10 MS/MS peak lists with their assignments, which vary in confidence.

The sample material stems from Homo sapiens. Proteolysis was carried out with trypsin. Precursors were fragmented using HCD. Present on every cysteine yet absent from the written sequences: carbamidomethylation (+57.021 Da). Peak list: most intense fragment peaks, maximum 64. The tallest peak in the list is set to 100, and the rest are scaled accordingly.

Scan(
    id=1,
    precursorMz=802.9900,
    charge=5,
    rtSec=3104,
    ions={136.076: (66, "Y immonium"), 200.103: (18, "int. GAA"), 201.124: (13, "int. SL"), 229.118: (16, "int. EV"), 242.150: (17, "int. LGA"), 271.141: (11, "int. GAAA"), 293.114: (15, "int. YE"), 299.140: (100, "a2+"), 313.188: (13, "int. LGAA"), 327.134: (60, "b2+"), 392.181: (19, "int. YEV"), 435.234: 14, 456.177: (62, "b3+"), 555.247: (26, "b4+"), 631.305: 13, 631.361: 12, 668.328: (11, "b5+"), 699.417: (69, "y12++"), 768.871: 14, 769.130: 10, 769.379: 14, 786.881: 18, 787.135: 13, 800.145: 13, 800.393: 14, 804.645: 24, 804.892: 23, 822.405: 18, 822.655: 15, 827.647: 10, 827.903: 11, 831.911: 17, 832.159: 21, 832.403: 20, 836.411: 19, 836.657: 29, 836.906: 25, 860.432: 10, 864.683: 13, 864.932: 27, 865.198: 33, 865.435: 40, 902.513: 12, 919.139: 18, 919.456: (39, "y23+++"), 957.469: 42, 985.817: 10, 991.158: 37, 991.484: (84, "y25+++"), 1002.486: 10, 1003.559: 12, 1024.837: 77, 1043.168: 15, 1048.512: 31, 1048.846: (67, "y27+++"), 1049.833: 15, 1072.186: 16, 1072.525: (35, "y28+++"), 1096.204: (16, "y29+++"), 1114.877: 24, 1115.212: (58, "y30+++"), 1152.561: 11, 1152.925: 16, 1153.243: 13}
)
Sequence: YYEVLGAAATTDYNN(deam)NHEGREEDQRLINLVGESLR
Chance of being right: 0.25
Next best: YYEVLGAAATTDYN(deam)NNHEGREEDQRLINLVGESLR 0.25; YYEVLGAAATTDYNNN(deam)HEGREEDQRLINLVGESLR 0.25; YYEVLGAAATTDYNNNHEGREEDQRLINLVGESLR as its M+1 isotope 0.05
Precursor neutral mass: 4009.914 Da

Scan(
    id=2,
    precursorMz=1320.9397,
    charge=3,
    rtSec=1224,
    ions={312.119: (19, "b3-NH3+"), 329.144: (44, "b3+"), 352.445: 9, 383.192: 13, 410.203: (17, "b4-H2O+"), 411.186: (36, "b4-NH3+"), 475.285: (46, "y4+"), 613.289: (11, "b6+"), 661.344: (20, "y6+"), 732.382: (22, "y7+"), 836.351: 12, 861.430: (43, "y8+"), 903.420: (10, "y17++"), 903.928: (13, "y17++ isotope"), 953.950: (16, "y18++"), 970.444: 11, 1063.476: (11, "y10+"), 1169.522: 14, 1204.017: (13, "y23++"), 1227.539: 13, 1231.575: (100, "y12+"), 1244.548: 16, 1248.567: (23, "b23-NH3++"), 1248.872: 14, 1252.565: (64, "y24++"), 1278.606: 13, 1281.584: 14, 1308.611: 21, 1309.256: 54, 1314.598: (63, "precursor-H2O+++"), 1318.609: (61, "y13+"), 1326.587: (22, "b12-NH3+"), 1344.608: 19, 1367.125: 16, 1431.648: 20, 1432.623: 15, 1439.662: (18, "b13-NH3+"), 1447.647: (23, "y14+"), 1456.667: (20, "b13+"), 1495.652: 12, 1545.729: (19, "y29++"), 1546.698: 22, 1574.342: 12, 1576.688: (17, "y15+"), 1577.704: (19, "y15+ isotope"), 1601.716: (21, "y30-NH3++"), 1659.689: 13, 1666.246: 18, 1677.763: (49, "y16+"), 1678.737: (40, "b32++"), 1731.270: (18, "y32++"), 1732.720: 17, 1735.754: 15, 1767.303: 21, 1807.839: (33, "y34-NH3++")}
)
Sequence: QAEVANQETKEDLPAENGETKTEESPASDEAGEKEAK as its M+1 isotope
Chance of being right: 0.85
Mods: none; Elemental formula: C161H259N45O71; Precursor neutral mass: 3959.797 Da (M+1 peak)

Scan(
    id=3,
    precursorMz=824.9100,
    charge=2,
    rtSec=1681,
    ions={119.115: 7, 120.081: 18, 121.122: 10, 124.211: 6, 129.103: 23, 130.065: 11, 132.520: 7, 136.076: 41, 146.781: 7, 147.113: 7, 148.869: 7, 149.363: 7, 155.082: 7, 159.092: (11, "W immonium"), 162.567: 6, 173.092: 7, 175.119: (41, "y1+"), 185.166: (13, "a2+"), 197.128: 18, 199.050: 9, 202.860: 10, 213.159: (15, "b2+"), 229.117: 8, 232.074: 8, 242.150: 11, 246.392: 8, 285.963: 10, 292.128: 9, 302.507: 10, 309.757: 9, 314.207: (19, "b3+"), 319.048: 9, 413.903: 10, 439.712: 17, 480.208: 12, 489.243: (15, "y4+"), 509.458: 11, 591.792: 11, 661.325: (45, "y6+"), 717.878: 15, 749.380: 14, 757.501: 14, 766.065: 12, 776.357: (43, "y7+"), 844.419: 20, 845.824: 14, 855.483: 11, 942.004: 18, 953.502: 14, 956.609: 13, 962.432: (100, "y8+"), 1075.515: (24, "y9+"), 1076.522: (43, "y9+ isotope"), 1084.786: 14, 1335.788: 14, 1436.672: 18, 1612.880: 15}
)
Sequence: LVTMQIWDTAGQER as its M+1 isotope
Chance of being right: 0.45
Next best: LVTMQ(deam)IWDTAGQER 0.40
Precursor neutral mass: 1647.805 Da (M+1 peak)

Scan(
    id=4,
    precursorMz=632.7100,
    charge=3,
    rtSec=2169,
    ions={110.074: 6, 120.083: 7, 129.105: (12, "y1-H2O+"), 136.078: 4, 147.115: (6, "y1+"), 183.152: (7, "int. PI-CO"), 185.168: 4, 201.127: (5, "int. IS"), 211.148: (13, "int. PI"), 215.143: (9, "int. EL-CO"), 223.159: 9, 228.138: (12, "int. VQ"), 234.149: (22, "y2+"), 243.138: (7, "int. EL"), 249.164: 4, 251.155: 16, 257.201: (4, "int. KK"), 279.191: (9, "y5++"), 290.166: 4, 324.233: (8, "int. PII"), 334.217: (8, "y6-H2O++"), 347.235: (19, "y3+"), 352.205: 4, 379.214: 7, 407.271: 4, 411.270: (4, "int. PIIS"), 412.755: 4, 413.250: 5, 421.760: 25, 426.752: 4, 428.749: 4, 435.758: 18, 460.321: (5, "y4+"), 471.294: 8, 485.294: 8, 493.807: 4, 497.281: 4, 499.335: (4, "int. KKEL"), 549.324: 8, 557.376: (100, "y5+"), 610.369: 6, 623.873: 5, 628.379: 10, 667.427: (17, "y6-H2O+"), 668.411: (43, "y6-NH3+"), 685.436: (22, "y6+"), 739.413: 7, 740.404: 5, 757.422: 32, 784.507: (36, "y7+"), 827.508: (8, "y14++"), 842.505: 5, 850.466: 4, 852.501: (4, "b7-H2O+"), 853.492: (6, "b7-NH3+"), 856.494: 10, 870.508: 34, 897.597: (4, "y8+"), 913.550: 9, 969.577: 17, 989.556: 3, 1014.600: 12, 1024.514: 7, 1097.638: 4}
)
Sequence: (carb)-AKKKELEEIVQPIISK
Chance of being right: 0.98
Mods: carbamylation on the N-terminus; Elemental formula: C85H150N22O26; Precursor neutral mass: 1895.108 Da

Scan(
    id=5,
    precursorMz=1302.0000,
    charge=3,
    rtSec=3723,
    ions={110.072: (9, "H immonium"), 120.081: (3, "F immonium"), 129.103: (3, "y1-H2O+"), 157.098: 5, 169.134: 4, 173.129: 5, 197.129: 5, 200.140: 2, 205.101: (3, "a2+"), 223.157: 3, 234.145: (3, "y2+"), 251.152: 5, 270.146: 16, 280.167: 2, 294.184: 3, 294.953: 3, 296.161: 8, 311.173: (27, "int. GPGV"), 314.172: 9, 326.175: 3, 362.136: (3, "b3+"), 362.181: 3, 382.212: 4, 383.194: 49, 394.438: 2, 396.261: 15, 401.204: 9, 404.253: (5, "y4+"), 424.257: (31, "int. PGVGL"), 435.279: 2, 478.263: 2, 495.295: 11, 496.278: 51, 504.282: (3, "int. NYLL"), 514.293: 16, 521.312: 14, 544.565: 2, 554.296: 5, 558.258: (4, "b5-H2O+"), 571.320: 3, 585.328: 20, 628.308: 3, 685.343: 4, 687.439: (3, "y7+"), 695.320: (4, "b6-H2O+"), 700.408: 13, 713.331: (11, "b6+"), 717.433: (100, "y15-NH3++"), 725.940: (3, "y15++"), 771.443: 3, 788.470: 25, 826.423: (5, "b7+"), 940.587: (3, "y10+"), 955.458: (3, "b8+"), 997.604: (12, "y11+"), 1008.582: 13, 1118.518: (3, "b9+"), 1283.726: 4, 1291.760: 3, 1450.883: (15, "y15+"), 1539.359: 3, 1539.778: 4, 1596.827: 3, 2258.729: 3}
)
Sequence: TMETLHLEYFEEAMNYLLSHPEVKGPGVGLLGISK as its M+1 isotope
Chance of being right: 0.80
Next best: TMETLHLEYFEEAMN(deam)YLLSHPEVKGPGVGLLGISK 0.05
Precursor neutral mass: 3902.978 Da (M+1 peak)

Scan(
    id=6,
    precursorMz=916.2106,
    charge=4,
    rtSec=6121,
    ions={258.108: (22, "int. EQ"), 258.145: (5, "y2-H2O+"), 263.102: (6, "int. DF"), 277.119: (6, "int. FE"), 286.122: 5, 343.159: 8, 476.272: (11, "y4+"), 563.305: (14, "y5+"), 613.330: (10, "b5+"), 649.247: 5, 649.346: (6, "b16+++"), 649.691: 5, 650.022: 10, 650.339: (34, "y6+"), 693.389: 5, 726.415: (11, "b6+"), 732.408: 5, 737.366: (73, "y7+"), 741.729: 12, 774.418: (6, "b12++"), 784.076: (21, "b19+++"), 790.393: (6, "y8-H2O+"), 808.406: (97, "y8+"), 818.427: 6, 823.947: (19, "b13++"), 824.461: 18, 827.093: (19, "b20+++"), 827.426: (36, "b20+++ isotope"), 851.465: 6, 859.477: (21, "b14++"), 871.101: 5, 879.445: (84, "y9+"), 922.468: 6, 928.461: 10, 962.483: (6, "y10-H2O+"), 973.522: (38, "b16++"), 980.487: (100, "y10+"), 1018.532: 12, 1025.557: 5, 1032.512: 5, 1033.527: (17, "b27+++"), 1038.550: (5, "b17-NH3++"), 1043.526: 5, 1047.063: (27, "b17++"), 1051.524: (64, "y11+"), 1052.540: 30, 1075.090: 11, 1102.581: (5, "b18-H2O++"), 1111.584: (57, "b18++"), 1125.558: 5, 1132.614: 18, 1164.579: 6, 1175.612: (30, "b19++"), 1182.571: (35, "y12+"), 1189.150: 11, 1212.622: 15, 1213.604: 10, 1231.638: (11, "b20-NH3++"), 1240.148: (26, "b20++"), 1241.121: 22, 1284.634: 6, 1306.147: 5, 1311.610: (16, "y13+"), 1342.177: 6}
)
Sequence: EIVRDIKEKLCYVALDFEQEMATAASSSSLEK as its M+1 isotope
Chance of being right: 0.90
Mods: only the fixed ones; Elemental formula: C158H258N40O55S2; Precursor neutral mass: 3660.813 Da (M+1 peak)

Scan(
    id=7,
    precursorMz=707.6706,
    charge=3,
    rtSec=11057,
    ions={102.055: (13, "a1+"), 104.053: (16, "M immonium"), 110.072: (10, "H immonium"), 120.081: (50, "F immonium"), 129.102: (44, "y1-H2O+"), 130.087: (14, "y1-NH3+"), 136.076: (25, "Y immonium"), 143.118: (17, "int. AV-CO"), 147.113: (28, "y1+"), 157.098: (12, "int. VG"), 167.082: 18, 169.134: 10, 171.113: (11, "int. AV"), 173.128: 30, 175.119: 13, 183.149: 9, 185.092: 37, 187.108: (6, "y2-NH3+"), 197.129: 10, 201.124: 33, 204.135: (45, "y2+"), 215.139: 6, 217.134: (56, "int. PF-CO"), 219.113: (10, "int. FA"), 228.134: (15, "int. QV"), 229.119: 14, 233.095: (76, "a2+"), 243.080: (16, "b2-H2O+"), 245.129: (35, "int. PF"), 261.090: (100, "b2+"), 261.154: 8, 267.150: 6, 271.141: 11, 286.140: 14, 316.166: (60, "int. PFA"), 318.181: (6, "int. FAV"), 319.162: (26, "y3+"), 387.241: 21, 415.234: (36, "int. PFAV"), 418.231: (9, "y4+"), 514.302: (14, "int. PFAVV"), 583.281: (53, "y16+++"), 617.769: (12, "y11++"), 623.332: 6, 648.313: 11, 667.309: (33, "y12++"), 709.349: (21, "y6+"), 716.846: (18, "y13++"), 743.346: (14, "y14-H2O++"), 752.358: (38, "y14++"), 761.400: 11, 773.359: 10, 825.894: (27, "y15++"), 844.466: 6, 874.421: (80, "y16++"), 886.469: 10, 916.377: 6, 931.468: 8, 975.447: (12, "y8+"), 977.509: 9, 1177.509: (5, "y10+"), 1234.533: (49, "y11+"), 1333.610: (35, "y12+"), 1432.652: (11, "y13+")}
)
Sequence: EMIPFAVVGSDHEYQVN(deam)GK
Chance of being right: 0.99
Mods: deamidation on N17; Elemental formula: C94H141N23O31S; Precursor neutral mass: 2119.990 Da

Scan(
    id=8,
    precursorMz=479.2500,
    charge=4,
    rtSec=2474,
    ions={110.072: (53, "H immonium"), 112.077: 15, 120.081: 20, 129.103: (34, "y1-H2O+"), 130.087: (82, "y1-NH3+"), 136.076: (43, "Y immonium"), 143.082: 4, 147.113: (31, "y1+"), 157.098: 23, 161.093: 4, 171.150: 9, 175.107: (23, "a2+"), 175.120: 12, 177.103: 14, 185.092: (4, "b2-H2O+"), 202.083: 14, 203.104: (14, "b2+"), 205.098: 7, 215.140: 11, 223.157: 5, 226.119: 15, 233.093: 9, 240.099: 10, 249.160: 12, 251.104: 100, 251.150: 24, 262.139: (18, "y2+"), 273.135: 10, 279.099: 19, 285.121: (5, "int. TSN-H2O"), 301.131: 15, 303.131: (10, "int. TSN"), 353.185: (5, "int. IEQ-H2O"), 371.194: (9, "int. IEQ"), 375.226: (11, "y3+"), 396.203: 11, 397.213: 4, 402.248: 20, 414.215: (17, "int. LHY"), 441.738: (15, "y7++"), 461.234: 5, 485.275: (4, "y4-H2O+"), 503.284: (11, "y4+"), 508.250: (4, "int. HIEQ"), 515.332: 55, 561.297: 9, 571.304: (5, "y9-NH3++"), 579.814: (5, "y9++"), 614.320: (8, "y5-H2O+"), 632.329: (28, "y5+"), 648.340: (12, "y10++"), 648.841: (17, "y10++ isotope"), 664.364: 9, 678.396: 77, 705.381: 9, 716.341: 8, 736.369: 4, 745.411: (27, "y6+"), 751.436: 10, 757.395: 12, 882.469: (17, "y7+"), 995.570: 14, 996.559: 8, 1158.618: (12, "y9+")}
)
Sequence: TTSNTLHYIHIEQLDK as its M+1 isotope
Chance of being right: 0.85
Next best: TTSN(deam)TLHYIHIEQLDK 0.05
Mods: none; Elemental formula: C84H133N23O28; Precursor neutral mass: 1912.971 Da (M+1 peak)

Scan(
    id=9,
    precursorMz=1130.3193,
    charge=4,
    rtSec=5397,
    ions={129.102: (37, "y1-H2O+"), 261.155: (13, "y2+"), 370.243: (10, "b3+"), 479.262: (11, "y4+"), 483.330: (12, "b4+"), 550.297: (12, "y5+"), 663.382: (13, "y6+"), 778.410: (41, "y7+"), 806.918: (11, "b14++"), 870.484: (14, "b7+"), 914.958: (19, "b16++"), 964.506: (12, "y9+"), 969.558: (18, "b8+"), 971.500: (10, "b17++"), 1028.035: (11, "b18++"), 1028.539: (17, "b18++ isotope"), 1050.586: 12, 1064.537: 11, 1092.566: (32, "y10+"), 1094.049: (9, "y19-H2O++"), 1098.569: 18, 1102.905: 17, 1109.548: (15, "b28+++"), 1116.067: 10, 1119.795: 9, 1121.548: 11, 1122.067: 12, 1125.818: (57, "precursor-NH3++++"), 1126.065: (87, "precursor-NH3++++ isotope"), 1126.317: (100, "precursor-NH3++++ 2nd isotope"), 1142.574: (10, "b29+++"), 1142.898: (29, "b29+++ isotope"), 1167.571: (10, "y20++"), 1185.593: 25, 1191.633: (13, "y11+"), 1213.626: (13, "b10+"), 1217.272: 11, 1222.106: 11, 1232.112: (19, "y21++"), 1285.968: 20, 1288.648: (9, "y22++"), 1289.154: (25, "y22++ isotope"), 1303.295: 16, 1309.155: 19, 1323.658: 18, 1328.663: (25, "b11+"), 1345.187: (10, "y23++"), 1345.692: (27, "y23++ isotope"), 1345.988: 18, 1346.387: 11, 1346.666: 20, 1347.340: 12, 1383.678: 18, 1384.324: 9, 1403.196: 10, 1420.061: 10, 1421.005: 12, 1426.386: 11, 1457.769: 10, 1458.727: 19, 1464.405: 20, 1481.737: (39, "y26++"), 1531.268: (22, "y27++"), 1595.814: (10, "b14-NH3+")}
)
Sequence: KLQIQCVVEDDKVGTDLLEEEITKFEEHVQSVDIAAFNK as its M+1 isotope
Chance of being right: 0.90
Mods: only the fixed ones; Elemental formula: C198H318N50O68S; Precursor neutral mass: 4517.248 Da (M+1 peak)

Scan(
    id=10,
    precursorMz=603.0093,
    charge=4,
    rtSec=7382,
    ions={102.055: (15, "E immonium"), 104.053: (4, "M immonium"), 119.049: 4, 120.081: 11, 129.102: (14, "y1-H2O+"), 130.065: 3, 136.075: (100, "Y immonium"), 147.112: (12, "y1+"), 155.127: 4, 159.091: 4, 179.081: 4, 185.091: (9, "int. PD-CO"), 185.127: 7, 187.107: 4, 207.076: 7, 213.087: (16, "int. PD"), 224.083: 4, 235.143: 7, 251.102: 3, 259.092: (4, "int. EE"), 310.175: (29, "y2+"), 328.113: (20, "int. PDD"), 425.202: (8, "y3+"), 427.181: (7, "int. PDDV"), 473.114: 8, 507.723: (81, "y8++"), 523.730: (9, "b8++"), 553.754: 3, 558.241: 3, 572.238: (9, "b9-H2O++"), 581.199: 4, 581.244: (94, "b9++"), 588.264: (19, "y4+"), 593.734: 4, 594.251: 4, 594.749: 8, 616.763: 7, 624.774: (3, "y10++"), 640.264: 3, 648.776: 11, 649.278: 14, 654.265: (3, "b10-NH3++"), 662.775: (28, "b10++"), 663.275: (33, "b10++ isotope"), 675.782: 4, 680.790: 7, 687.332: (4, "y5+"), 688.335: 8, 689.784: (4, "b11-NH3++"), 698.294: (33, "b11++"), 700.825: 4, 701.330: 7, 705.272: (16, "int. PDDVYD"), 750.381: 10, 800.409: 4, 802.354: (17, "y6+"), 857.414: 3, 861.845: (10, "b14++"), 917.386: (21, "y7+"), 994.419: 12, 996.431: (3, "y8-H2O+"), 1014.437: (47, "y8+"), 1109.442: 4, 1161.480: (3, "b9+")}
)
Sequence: KRDQEEEMDYAPDDVYDYK
Chance of being right: 0.99
Mods: none; Elemental formula: C103H149N25O40S; Precursor neutral mass: 2408.008 Da